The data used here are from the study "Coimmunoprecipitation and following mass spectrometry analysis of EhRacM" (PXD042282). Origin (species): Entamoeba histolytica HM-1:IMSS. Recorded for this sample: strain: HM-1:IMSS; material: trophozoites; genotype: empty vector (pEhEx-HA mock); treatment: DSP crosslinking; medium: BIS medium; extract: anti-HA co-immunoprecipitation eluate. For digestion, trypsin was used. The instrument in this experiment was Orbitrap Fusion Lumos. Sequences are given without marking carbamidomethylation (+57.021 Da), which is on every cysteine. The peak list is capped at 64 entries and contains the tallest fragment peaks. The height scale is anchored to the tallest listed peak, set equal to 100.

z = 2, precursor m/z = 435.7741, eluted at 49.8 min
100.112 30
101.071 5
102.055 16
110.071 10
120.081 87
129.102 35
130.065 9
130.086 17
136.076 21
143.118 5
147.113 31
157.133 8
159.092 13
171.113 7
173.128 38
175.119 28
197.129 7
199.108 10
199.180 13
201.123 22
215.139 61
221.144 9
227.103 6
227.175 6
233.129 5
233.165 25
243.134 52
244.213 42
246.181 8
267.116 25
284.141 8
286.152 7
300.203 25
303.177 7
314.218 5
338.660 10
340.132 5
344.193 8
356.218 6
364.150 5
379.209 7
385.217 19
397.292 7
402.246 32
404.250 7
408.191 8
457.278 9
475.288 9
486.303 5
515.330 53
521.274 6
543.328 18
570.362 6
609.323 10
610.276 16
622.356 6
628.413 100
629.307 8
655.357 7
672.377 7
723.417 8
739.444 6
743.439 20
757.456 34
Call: LEIIVQR (near certain, 99%)
Elemental formula: C39H71N11O11 | Calculated monoisotopic mass: 869.5335 Da | Mass error: +0.2 ppm | Backbone bonds with an ion: 6 of 6 | Taxon: Entamoeba histolytica | Neutral mass: 869.534 Da | Residues whose order the peaks leave open: none
Fragment matches:
| m/z | ion |
|---|---|
| 175.12 | y1 |
| 303.18 | y2 |
| 402.25 | y3 |
| 515.33 | y4 |
| 628.41 | y5 |
| 757.46 | y6 |
| 243.13 | b2 |
| 356.22 | b3 |
| 286.15 | y2-NH3 |
| 385.22 | y3-NH3 |
| 739.44 | y6-H2O |
| 215.14 | a2 |
| 101.07 | Q immonium |
| 102.06 | E immonium |